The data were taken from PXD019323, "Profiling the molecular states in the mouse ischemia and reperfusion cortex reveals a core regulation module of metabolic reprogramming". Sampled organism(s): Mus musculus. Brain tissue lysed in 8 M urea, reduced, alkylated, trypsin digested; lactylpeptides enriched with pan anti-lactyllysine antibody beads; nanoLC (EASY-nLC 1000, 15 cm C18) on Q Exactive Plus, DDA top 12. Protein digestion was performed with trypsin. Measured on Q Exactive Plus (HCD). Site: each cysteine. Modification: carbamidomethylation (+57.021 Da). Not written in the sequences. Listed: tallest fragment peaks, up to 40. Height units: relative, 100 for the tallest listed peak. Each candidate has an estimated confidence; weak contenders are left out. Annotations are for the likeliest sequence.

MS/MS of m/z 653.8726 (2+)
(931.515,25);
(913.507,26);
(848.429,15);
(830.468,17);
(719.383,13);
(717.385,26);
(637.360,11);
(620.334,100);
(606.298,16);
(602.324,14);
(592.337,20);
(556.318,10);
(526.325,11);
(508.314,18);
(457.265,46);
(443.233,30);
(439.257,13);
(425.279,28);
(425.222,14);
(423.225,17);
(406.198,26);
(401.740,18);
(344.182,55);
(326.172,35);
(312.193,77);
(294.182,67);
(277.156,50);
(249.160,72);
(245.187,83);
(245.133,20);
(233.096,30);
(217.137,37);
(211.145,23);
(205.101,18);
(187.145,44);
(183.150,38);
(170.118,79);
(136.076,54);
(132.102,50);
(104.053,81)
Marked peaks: 104.053: Imm-M; 132.102: y1; 136.076: Imm-Y; 183.150: internal-PI-CO; 205.101: internal-TM-CO; 211.145: internal-PI; 217.137: internal-ML-CO; 233.096: internal-TM; 245.133: internal-ML; 245.187: y2; 249.160: a2; 277.156: b2; 312.193: internal-K[+86.0368]P; 326.172: internal-EK[+86.0368]-H2O; 344.182: internal-EK[+86.0368]; 406.198: b3; 425.279: internal-K[+86.0368]PI; 439.257: internal-LEK[+86.0368]-H2O; 443.233: internal-PITM; 457.265: internal-LEK[+86.0368]; 526.325: internal-K[+86.0368]PIT; 556.318: internal-PITML; 592.337: a4; 602.324: b4-H2O; 620.334: b4; 717.385: b5; 830.468: b6; 913.507: b7-H2O; 931.515: b7
Proposed sequence: YLEK[+86.0368]PITMLL - 0.90
Chemical formula: C62H103N11O17S
Explained intensity: 78%
Source protein: Dihydrolipoyllysine-residue acetyltransferase component of pyruvate dehydrogenase complex, mitochondrial (Dlat, Q8BMF4)